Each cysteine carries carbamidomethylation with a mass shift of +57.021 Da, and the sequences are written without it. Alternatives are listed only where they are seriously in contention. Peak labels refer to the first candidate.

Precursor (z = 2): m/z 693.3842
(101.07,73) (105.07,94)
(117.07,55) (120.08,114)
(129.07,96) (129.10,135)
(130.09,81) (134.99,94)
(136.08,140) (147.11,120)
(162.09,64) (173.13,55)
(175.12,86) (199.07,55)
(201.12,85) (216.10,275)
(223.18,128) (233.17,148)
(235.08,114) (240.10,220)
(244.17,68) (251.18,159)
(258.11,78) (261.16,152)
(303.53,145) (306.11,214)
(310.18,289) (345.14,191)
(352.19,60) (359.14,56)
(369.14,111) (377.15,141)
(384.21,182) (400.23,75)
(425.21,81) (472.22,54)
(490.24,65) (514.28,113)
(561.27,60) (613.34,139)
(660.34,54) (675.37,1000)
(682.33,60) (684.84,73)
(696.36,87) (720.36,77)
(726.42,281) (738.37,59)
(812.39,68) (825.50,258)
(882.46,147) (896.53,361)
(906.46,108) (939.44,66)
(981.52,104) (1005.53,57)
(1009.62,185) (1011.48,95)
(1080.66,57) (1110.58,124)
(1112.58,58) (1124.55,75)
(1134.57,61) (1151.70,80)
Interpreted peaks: {"101.07": "immonium Q", "175.12": "y1", "235.08": "b2", "306.11": "b3", "359.14": "b4-H2O", "377.15": "b4", "400.23": "y3", "472.22": "b5-H2O", "490.24": "b5", "514.28": "y4", "561.27": "b6", "613.34": "y5", "660.34": "b7", "726.42": "y6", "825.50": "y7", "896.53": "y8", "1009.62": "y9", "1080.66": "y10", "1151.70": "y11"}
Best hit: SM[Oxidation]AALAVIVNPQR
Estimated confidence: almost certain, 99%
Not ruled out: none in contention
Modified residues: oxidation on M2
Elemental formula: C59H104N18O18S
Mass error: +3.0 ppm
Intensity explained: 30%
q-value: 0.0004
From protein: Glucokinase (KB449_27960, A0ABT6TPN1)
Position in protein: 247-259
Precursor neutral mass: 1384.754 Da

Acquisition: The sample originates from Cohnella sp. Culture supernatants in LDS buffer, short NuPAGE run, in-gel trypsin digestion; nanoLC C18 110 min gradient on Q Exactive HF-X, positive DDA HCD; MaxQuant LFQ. Sample details: strain: 56 VKM B-36720; genome: JAZDQE000000000; material: culture supernatant (secretome); extract: in-gel tryptic digest. Digestion: trypsin. How were the ions fragmented? By HCD.